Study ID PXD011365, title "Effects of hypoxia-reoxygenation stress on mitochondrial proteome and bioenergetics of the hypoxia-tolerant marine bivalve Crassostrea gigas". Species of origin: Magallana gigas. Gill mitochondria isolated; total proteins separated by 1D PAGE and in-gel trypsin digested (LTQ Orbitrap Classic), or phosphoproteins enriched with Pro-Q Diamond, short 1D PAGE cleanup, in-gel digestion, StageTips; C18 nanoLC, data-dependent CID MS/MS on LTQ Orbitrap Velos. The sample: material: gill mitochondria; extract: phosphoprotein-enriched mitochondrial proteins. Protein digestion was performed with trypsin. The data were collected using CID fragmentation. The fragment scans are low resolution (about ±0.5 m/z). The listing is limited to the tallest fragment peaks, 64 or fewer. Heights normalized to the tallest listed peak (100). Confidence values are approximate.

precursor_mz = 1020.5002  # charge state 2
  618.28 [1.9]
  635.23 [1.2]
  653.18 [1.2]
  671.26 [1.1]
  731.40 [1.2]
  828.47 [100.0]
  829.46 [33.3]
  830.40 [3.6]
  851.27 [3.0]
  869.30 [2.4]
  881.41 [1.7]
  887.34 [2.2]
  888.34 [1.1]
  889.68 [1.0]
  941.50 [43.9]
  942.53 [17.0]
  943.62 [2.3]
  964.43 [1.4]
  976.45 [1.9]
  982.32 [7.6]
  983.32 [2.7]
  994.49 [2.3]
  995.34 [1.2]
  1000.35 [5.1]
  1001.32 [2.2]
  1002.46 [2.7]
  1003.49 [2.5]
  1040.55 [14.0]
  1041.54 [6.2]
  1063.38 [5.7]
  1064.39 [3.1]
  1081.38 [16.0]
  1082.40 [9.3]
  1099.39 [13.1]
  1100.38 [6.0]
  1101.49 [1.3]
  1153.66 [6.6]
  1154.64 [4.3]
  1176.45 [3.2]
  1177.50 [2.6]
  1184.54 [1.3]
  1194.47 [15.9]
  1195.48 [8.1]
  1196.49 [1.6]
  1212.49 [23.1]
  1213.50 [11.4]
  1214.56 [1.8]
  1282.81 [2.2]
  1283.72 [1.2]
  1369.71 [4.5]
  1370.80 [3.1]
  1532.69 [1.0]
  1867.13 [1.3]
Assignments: 618.28 (y6); 653.18 (b6-H2O); 731.40 (y7); 828.47 (y8); 829.46 (y8 iso1); 869.30 (b8-H2O); 887.34 (b8); 888.34 (b8 iso1); 941.50 (y9); 942.53 (y9 iso1); 982.32 (b9-H2O); 983.32 (b9-H2O iso1); 1000.35 (b9); 1001.32 (b9 iso1); 1040.55 (y10); 1041.54 (y10 iso1); 1081.38 (b10-H2O); 1082.40 (b10-H2O iso1); 1099.39 (b10); 1100.38 (b10 iso1); 1153.66 (y11); 1154.64 (y11 iso1); 1194.47 (b11-H2O); 1195.48 (b11-H2O iso1); 1212.49 (b11); 1213.50 (b11 iso1); 1282.81 (y12); 1283.72 (y12 iso1); 1369.71 (y13); 1370.80 (y13 iso1)
Top hit: SMSDSYSELVIPLSDVAAR 0.99
Modified residues: none
Elemental formula: C87H142N22O32S
Calculated mass: 2038.9881 Da
Share of listed intensity explained: 88%
Bonds covered: 8 of 18
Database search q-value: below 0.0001
Order not fixed by the main ion series: S1-Y6, S14-R19